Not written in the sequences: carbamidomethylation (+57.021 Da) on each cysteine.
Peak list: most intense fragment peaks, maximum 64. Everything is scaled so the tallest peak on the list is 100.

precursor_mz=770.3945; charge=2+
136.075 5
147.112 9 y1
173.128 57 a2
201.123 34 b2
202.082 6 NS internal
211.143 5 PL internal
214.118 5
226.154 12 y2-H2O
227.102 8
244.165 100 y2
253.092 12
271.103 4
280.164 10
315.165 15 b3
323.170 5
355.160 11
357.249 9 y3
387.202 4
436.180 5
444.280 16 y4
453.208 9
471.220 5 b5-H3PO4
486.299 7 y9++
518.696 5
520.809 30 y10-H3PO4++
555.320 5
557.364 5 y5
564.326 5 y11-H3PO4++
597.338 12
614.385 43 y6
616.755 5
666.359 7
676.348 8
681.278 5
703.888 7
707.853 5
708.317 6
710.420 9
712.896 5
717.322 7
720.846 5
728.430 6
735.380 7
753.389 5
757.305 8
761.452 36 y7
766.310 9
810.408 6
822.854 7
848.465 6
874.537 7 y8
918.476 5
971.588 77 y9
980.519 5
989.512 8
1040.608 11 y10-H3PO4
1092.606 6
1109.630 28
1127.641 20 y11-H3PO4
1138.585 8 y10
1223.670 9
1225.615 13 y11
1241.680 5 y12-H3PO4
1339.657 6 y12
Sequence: SLNSS[Phospho]PLFGLSIPK
Confidence: confident, 99%
Competing matches: nothing close
Calculated monoisotopic mass: 1538.7746 Da
Matched intensity: 65%
Backbone bonds with an ion: 12 of 13
Residues whose order the peaks leave open: S1-L2

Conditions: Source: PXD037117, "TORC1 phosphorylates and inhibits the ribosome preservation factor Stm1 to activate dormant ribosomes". The study's record names Saccharomyces cerevisiae and Homo sapiens. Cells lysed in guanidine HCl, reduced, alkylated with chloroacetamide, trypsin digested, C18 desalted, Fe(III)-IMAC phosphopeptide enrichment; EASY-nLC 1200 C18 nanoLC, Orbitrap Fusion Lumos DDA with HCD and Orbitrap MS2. The sample: extract: phosphopeptides (Fe(III)-IMAC enrichment). The mass spectrometer was Orbitrap Fusion Lumos.